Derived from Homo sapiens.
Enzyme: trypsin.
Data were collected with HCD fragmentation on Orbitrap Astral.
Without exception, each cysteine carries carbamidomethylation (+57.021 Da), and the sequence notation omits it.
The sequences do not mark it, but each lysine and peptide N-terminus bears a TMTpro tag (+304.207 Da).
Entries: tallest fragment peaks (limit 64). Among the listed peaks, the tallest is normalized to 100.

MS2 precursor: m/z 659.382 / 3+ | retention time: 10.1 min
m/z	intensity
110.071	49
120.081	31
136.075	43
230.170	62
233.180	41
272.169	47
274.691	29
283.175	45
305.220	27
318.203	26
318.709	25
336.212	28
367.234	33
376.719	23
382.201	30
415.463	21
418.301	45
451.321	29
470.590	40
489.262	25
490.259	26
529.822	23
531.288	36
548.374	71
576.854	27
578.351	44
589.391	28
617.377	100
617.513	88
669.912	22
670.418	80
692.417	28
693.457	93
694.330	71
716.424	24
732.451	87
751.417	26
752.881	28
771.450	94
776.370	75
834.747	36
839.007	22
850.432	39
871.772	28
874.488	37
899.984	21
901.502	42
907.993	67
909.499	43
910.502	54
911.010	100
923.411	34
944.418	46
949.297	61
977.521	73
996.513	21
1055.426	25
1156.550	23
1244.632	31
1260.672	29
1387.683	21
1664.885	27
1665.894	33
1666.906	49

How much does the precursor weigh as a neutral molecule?
Neutral mass: 1975.124 Da; formula: (m/z − 1.00728) × 3.

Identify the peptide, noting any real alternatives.
  KFDGILGMAYPR - strong

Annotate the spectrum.
120.081 Imm-F; 136.075 Imm-Y; 272.169 y2; 489.262 y9²⁺; 576.854 b5-NH3²⁺; 670.418 b7²⁺; 694.330 y6; 771.450 b9²⁺; 901.502 b11²⁺; 977.521 y9